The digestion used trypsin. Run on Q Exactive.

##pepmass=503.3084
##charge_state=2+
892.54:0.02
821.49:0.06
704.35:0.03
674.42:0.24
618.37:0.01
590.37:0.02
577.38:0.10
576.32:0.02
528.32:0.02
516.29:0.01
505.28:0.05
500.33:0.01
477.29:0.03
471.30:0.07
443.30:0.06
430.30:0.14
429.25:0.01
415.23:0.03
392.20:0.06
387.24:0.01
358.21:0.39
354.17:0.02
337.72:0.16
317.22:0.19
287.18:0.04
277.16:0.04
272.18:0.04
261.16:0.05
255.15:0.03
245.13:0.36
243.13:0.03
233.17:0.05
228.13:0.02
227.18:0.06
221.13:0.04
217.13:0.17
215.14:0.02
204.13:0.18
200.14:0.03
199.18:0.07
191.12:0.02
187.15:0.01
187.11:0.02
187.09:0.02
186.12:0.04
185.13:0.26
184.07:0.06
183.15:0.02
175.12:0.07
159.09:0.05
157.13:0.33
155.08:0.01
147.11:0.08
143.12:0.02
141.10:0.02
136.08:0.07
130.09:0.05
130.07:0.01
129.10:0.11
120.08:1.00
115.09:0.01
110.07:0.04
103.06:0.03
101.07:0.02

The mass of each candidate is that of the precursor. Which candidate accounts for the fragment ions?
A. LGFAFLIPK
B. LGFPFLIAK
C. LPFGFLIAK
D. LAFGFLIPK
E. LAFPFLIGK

Selected: E, LAFPFLIGK.

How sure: very high
Matched peaks:
| m/z | ion |
|---|---|
| 120.08 | imm(F) |
| 129.10 | y1-H2O |
| 130.09 | y1-NH3 |
| 147.11 | y1 |
| 157.13 | a2 |
| 185.13 | b2 |
| 186.12 | y2-H2O |
| 187.11 | y2-NH3 |
| 199.18 | int. LI-CO |
| 204.13 | y2 |
| 217.13 | int. FP-CO |
| 227.18 | int. LI |
| 233.17 | int. FL-CO |
| 245.13 | int. FP |
| 261.16 | int. FL |
| 317.22 | y3 |
| 337.72 | y6(2+) |
| 358.21 | int. PFL |
| 392.20 | int. FPF |
| 429.25 | b4 |
| 430.30 | y4 |
| 471.30 | int. PFLI |
| 505.28 | int. FPFL |
| 528.32 | int. PFLIG |
| 576.32 | b5 |
| 577.38 | y5 |
| 674.42 | y6 |
| 821.49 | y7 |